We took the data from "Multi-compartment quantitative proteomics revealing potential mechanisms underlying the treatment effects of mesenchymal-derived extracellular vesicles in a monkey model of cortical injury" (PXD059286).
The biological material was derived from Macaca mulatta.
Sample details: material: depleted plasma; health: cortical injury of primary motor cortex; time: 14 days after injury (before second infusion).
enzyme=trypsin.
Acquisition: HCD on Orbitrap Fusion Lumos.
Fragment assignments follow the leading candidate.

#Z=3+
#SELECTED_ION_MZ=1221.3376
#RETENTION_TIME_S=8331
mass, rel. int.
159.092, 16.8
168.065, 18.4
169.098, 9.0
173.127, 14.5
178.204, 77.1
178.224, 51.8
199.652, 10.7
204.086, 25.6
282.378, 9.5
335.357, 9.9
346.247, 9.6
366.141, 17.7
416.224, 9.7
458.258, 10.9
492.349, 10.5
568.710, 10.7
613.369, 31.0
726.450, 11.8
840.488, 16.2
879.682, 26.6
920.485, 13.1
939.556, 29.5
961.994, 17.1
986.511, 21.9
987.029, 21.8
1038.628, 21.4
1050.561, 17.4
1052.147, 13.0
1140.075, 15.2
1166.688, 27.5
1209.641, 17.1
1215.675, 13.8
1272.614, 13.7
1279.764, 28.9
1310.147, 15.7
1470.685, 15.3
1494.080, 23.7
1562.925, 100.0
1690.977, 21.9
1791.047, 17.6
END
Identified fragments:
y5: 613.369
y6 +L: 726.450
y7 +N: 840.488
y8 +V: 939.556
y9 +V: 1038.628
y10 +Q: 1166.688
y11 +L: 1279.764
y14 +PSV: 1562.925
y15 +Q: 1690.977
b11: 1272.614
b18²⁺: 986.511
b19²⁺ +Q: 1050.561
a2: 173.127
precursor-NH3³⁺: 1215.675
Imm-W: 159.092
Proposed sequence: VTGWGNLKETWTTNVGKVQPSVLQVVNLPIVER [90%]
Modified residues: none | Formula: C166H269N45O48 | Calculated mass: 3660.9992 Da | Precursor mass error: -2.2 ppm | Share of listed intensity explained: 45% | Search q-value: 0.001 | Stretches of unproven order: V1-W11, T12-V18, P20-V22, P29-R33